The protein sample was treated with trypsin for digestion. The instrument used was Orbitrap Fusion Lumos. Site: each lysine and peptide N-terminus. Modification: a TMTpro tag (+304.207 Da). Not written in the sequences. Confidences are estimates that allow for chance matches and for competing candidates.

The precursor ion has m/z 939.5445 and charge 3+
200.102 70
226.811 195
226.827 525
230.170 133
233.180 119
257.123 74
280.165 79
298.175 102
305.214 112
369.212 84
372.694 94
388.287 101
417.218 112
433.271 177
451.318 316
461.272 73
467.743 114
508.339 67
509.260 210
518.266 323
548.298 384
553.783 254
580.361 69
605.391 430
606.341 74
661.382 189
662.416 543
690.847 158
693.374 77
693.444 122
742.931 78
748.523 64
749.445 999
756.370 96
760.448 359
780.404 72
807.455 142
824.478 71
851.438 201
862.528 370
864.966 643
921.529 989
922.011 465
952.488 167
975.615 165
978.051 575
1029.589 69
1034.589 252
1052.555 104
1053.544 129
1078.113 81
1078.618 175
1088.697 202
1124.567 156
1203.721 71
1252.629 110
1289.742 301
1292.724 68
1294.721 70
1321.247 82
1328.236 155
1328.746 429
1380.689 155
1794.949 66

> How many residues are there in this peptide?
Residues: 17.

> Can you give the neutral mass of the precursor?
2815.612 Da. Working: subtract the proton mass 1.00728 from the m/z, then multiply by 3.

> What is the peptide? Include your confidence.
1) QDLVYEKEDLLISGPGK [99%]

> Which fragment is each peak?
tag ion (305.214) | b1 (433.271) | y1 (451.318) | y2 (508.339) | b2 (548.298) | y3 (605.391) | b3 (661.382) | y4 (662.416) | b7 2+ (742.931) | y5 (749.445) | b4 (760.448) | b8 2+ (807.455) | internal VYEK (824.478) | y6 (862.528) | b9 2+ (864.966) | y7 (975.615) | b11 2+ (978.051) | b12 2+ (1034.589) | b6 (1052.555) | b13 2+ (1078.113) | y14 2+ (1078.618) | y8 (1088.697) | y9 (1203.721)

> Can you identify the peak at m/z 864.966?
m/z 864.966 is b9 2+: the first 9 residues (QDLVYEKED), charge 2+.

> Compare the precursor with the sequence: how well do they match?
Computed m/z 939.5457, giving -1.3 ppm error.